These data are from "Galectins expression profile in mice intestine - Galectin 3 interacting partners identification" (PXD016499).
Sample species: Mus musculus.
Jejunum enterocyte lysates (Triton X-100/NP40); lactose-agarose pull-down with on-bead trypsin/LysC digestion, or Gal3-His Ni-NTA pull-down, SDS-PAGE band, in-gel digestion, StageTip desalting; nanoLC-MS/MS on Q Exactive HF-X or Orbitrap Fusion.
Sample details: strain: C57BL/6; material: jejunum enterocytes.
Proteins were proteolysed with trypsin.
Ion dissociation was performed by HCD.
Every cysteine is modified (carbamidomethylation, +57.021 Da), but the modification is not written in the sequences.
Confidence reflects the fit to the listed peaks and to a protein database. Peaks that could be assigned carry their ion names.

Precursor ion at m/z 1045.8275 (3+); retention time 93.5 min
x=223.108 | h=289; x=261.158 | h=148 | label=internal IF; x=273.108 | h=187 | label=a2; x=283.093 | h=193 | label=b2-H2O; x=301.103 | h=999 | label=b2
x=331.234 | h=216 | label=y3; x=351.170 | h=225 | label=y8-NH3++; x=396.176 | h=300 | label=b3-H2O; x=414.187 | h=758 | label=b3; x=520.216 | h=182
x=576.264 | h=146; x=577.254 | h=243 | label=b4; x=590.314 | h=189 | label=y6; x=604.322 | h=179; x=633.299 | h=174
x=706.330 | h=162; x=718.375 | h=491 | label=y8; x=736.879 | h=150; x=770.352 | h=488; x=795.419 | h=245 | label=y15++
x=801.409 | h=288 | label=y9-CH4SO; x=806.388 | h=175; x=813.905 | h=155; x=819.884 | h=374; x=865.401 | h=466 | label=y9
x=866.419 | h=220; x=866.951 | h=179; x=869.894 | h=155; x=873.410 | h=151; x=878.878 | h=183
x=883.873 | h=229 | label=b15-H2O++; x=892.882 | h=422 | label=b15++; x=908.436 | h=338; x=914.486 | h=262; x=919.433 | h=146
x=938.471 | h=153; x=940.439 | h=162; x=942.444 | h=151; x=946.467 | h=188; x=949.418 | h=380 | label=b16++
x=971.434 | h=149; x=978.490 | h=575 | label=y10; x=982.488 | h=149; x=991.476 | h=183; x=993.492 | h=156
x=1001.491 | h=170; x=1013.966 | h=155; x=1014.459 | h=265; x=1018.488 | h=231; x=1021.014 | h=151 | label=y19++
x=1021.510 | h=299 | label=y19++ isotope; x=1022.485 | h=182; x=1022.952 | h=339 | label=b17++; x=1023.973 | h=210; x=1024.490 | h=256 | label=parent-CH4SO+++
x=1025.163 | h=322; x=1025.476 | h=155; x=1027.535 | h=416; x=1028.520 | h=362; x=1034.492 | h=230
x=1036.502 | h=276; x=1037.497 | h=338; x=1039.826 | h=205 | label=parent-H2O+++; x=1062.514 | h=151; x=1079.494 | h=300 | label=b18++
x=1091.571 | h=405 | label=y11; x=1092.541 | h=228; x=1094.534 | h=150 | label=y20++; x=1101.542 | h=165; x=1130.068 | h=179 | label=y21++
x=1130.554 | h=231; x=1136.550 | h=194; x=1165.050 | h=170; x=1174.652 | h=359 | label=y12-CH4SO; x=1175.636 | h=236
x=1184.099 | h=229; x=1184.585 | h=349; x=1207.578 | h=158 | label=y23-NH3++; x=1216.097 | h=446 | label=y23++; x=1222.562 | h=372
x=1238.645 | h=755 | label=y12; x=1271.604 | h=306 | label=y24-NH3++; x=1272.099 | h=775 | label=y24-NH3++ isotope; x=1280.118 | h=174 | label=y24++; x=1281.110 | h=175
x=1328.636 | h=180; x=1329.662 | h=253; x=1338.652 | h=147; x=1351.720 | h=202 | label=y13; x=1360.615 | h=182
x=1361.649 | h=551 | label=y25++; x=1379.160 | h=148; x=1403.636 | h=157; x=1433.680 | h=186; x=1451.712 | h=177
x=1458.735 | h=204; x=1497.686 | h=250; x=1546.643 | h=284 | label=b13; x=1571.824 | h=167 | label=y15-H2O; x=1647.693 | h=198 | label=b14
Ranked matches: {"[Acetyl]-EELYQGDAFHQADTHIFIIM[Oxidation]GASGDLAK": "moderate, 65%"}